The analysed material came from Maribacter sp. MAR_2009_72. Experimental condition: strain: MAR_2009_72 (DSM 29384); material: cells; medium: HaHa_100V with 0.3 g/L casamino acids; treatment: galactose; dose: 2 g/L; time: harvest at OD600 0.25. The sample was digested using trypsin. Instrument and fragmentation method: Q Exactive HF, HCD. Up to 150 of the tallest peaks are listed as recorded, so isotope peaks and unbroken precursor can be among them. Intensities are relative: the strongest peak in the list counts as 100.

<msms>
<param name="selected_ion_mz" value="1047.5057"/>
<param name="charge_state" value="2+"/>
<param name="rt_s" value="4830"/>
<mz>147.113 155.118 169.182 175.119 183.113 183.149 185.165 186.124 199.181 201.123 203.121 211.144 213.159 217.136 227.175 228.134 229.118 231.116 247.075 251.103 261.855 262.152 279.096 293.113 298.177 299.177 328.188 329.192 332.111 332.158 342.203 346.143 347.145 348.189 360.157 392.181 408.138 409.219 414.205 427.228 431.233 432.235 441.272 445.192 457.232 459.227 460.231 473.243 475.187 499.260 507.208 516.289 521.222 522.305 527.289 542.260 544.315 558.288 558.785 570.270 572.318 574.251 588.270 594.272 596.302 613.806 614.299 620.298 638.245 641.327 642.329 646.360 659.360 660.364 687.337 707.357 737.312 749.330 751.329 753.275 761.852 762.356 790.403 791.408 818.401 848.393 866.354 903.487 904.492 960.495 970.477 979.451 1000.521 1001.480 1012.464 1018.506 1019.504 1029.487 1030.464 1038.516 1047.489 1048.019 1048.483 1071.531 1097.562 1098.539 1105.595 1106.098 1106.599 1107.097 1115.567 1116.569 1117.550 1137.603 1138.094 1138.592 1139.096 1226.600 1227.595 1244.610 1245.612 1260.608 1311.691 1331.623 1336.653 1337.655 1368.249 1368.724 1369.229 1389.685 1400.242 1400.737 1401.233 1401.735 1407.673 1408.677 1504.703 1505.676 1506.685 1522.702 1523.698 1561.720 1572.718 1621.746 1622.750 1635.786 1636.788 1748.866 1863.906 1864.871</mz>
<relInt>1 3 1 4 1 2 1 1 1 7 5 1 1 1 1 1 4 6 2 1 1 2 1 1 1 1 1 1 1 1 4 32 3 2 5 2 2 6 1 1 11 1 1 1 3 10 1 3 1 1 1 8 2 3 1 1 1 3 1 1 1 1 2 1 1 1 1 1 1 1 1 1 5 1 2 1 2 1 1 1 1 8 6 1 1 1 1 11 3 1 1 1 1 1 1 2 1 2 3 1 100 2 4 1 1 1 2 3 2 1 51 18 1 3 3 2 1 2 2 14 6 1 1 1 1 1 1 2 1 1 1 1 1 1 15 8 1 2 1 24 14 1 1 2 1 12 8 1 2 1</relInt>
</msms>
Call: VMDIIDYEPDIMHIFSR
Posterior probability: 99%
Modified residues: none | Formula: C94H144N22O28S2 | Theoretical neutral mass: 2092.9962 Da | Error: +0.3 ppm | Cleavages seen: 15 of 16 | Measured neutral mass: 2092.997 Da | Order not shown by the fragments: V1-M2
Fragment matches: 175.12 [y1], 262.15 [y2], 409.22 [y3], 522.31 [y4], 659.36 [y5], 790.40 [y6], 903.49 [y7], 1018.51 [y8], 1115.57 [y9], 558.29 [y9^2], 1244.61 [y10], 1407.67 [y11], 1522.70 [y12], 761.85 [y12^2], 1635.79 [y13], 818.40 [y13^2], 1748.87 [y14], 1863.91 [y15], 231.12 [b2], 346.14 [b3], 459.23 [b4], 687.34 [b6], 979.45 [b8], 1572.72 [b13], 1001.48 [y8-NH3], 1097.56 [y9-H2O], 1098.54 [y9-NH3], 1226.60 [y10-H2O], 613.81 [y10-H2O^2], 614.30 [y10-NH3^2], 1504.70 [y12-H2O], 1505.68 [y12-NH3], 203.12 [a2], 431.23 [a4], 199.18 [int. II-CO], 201.12 [int. DI-CO], 227.18 [int. II], 229.12 [int. DI], 247.08 [int. MD], 251.10 [int. DY-CO], 279.10 [int. DY], 293.11 [int. YE], 342.20 [int. DII], 348.19 [int. IFS], 360.16 [int. MDI], 392.18 [int. IDY], 408.14 [int. DYE], 457.23 [int. DIID], 473.24 [int. MDII], 521.22 [int. IDYE], 594.27 [int. PDIMH], 707.36 [int. PDIMHI], 347.15 [b3 iso1], 432.24 [a4 iso1], 460.23 [b4 iso1], 558.79 [y9^2 iso1], 660.36 [y5 iso1], 791.41 [y6 iso1], 904.49 [y7 iso1], 1019.50 [y8 iso1], 1116.57 [y9 iso1], 1227.60 [y10-H2O iso1], 1245.61 [y10 iso1], 1408.68 [y11 iso1], 1506.69 [y12-NH3 iso1], 1523.70 [y12 iso1], 1636.79 [y13 iso1]